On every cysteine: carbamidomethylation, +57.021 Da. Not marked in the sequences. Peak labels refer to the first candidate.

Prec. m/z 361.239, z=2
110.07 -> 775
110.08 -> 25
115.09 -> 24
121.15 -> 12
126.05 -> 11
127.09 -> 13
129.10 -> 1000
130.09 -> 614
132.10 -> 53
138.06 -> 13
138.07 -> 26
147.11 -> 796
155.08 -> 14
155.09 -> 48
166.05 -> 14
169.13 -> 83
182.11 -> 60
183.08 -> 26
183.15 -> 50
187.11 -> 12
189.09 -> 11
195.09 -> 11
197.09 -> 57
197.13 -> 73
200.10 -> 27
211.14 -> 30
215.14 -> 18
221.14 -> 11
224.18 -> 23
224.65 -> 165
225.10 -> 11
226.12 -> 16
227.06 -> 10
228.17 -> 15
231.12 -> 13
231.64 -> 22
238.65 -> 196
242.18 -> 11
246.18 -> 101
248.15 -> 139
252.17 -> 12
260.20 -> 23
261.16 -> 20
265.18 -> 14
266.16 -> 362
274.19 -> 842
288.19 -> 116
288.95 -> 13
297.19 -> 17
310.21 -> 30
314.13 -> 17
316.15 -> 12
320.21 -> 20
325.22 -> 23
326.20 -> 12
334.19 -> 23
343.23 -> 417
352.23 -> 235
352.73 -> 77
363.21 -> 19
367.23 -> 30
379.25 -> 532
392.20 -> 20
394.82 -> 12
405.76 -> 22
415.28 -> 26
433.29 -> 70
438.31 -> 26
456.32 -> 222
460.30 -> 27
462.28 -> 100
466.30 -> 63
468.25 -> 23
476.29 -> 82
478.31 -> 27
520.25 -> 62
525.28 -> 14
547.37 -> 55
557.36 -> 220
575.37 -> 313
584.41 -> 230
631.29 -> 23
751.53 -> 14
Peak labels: 147.11 y1 +K; 246.18 y2 +V; 343.23 y3 +P; 456.32 y4 +I; 584.41 y5 +K; 266.16 b2 +HK; 379.25 b3 +I; 476.29 b4 +P; 238.65 b4++; 575.37 b5 +V; 288.19 b5++; 129.10 y1-H2O; 130.09 y1-NH3; 228.17 y2-H2O; 325.22 y3-H2O; 438.31 y4-H2O; 248.15 b2-H2O; 557.36 b5-H2O; 547.37 a5; 352.23 prec-H2O++; 169.13 int. PV-CO; 183.15 int. IP-CO; 197.13 int. PV; 211.14 int. IP; 242.18 int. KI; 310.21 int. IPV; 110.07 imm(H)
Assignment: HKIPVK
Confidence: 80%
Other contenders: HKLPVK (prob. 20%)
Leucine and isoleucine cannot be told apart here.
Neutral mass: 720.463 Da

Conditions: Source species: Homo sapiens. Enzymatic digestion was performed using trypsin. Acquired with HCD fragmentation.